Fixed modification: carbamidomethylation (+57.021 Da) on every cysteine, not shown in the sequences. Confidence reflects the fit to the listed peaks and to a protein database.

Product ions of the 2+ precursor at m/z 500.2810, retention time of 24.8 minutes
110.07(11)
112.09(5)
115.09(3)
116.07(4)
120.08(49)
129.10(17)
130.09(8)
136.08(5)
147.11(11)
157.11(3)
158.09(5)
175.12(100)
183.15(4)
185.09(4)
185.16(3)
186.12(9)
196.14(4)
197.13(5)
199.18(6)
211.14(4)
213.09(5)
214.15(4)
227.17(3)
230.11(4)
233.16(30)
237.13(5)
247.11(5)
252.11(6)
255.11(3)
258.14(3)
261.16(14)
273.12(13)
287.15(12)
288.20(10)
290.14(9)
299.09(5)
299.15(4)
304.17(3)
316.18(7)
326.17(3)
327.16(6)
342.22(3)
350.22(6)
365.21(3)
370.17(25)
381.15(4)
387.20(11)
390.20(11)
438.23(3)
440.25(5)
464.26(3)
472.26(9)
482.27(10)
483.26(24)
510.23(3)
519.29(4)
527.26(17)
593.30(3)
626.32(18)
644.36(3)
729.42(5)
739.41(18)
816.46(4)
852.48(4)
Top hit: FLIVHNEK 99%
PTMs: none | Elemental formula: C47H74N12O12 | Monoisotopic mass: 998.5549 Da | Precursor error: -7.5 ppm | Matched intensity: 37% | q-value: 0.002
Annotation: 110.07 -> imm H, 120.08 -> imm F, 129.10 -> y1-H2O, 130.09 -> y1-NH3, 147.11 -> y1, 233.16 -> a2, 258.14 -> y2-H2O, 261.16 -> b2, 350.22 -> internal IVH, 390.20 -> y3, 464.26 -> internal IVHN, 510.23 -> y4-NH3, 527.26 -> y4, 626.32 -> y5, 739.41 -> y6, 852.48 -> y7

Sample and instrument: The protease here was trypsin. The instrument in this experiment was Orbitrap Exploris 480; ions were fragmented by HCD.